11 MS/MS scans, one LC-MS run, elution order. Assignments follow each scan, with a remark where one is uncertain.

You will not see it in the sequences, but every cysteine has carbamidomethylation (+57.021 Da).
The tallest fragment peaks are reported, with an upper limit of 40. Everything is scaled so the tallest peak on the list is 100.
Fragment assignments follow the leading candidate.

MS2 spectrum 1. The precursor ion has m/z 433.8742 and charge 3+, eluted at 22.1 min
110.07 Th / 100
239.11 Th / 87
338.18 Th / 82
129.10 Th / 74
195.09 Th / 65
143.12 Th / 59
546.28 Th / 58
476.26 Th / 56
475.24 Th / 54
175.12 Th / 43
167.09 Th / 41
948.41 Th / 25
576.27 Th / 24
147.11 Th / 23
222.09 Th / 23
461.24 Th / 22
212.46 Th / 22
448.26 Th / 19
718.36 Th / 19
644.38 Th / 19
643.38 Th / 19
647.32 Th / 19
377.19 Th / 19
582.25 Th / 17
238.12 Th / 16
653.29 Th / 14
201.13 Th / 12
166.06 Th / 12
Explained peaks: {"175.12": "y1", "338.18": "y2", "475.24": "y3", "238.12": "y3^2+", "546.28": "y4", "647.32": "y5", "718.36": "y6", "948.41": "y8", "239.11": "b2", "582.25": "b5", "653.29": "b6", "110.07": "imm H"}
Leading candidate: THLDDATAHYR - 0.99

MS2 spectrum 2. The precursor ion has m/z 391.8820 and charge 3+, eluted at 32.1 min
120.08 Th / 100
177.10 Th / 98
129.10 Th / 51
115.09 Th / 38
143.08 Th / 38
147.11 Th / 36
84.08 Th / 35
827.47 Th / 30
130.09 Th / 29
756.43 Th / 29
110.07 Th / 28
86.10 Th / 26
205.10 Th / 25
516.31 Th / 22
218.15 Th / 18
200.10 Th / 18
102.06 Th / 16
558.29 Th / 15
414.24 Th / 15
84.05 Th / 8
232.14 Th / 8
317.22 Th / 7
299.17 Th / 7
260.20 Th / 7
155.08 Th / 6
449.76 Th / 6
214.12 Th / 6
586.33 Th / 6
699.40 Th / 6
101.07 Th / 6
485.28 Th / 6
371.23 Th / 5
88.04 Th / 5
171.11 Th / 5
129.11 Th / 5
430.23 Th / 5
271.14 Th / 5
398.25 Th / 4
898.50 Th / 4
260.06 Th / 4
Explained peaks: {"147.11": "y1", "430.23": "y4", "586.33": "y5", "827.47": "y8", "414.24": "y8^2+", "449.76": "y9^2+", "485.28": "y10^2+", "205.10": "b2", "129.10": "y1-H2O", "130.09": "y1-NH3", "177.10": "a2", "115.09": "int AA-CO", "143.08": "int AA", "155.08": "int PG", "171.11": "int GI", "200.10": "int AAG", "214.12": "int AAA", "271.14": "int AAAG", "398.25": "int AGIR", "84.05": "imm E-H2O", "84.08": "imm K-NH3", "86.10": "imm L/I", "102.06": "imm E", "120.08": "imm F", "129.11": "imm R"}
Leading candidate: GFAAAGIRPGEK - 0.90

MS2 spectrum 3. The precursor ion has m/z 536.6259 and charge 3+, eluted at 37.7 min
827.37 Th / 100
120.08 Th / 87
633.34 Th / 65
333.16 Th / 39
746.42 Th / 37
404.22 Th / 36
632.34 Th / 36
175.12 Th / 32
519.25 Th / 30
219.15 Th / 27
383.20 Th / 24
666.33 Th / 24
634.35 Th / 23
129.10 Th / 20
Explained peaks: {"175.12": "y1", "404.22": "y4", "519.25": "y5", "632.34": "y6", "333.16": "b5^2+"}
Leading candidate: RQQHDVVIIDTAGR - 0.90

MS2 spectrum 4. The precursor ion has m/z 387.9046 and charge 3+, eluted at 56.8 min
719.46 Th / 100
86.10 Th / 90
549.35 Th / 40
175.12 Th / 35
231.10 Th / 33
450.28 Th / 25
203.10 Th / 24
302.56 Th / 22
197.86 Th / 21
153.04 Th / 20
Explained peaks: {"175.12": "y1", "450.28": "y3", "549.35": "y4", "719.46": "y6", "203.10": "int TE-CO", "231.10": "int TE", "86.10": "imm L/I"}
Leading candidate: VTEIAVVFKR - 0.90

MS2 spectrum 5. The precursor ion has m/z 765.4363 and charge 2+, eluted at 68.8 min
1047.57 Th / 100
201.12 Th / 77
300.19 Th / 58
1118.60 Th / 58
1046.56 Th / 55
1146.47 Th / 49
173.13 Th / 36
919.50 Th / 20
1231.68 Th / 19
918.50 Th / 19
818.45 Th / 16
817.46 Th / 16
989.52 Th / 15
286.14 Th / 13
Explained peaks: {"817.46": "y9", "918.50": "y10", "989.52": "y11", "1046.56": "y12", "201.12": "b2", "300.19": "b3", "173.13": "a2", "818.45": "y9 13C", "919.50": "y10 13C"}
Leading candidate: TVVLAGATSAAGLATAR - 0.90

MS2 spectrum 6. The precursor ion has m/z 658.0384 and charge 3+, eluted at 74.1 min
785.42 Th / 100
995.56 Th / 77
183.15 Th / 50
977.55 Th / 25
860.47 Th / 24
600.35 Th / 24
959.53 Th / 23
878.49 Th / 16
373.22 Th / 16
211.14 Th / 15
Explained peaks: {"373.22": "y3", "600.35": "y5", "785.42": "y7", "995.56": "y9", "878.49": "b9", "977.55": "b10", "860.47": "b9-H2O", "959.53": "b10-H2O", "183.15": "int PI-CO", "211.14": "int PI"}
Leading candidate: VAIAGHIDTVPINANLPTR - 0.90

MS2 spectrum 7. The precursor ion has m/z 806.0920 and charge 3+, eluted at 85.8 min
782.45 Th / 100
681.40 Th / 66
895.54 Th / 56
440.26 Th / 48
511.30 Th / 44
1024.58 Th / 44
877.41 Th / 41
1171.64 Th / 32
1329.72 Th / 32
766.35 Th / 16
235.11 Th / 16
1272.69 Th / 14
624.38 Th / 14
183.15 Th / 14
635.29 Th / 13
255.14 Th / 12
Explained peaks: {"440.26": "y4", "511.30": "y5", "624.38": "y6", "681.40": "y7", "782.45": "y8", "895.54": "y9", "1024.58": "y10", "1171.64": "y11", "1272.69": "y12", "1329.72": "y13", "635.29": "b5", "877.41": "b7", "255.14": "y2-NH3", "235.11": "a2"}
Leading candidate: DFTRDNKPLGTFELTGIAPAPR - 0.99

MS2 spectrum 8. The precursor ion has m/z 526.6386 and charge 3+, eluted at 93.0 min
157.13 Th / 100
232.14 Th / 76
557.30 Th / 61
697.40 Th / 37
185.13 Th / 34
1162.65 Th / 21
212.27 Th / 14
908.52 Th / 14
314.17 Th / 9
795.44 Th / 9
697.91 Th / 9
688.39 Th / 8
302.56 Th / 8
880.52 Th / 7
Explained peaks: {"232.14": "y2", "557.30": "y5", "697.40": "y12^2+", "185.13": "b2", "314.17": "b3", "795.44": "b7", "908.52": "b8", "688.39": "y12-H2O^2+", "157.13": "a2", "880.52": "a8"}
Leading candidate: AIEIPRDLLPIDGR - 0.90

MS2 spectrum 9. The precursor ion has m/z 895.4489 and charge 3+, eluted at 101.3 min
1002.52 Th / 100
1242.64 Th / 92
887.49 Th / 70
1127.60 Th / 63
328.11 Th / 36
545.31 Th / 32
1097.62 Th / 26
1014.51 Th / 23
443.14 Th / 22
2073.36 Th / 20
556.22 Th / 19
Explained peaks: {"545.31": "y5", "887.49": "y9", "1002.52": "y10", "1014.51": "b10", "1127.60": "b11", "1242.64": "b12", "328.11": "int DPD", "443.14": "int DPDD", "556.22": "int PDDLD"}
Leading candidate: TAADVDRITAIDPDDLDGTAIAEAVR - 0.60; else something unlisted - 0.40

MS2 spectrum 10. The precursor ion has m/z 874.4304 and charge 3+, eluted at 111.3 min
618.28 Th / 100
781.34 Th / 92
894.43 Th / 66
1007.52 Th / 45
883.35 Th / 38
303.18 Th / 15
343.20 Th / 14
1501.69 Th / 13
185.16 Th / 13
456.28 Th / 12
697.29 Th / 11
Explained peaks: {"303.18": "y2", "618.28": "y5", "781.34": "y6", "894.43": "y7", "1007.52": "y8", "456.28": "b5", "1501.69": "b14", "185.16": "a2"}
Leading candidate: VLSGVYPYGTYDGEILLYGEEQR - 0.90

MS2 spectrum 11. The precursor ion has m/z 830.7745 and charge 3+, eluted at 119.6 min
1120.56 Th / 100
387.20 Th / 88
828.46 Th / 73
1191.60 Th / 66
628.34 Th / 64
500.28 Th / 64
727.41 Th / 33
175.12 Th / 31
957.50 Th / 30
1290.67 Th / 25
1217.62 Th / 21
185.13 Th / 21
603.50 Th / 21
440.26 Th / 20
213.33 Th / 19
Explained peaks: {"175.12": "y1", "387.20": "y3", "500.28": "y4", "628.34": "y5", "727.41": "y6", "828.46": "y7", "957.50": "y8", "1120.56": "y9", "1191.60": "y10", "1290.67": "y11", "185.13": "b2", "440.26": "b5-H2O"}
Leading candidate: ALTTALVEAGTTAVAYETVQLPDR - 0.90

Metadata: The analysed material came from Microbacterium sp. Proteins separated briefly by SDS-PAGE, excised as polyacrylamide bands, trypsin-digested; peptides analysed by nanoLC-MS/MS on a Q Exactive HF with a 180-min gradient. Sample conditions: strain: Viu2A. Cleaved with trypsin. For these measurements the instrument was Q Exactive HF.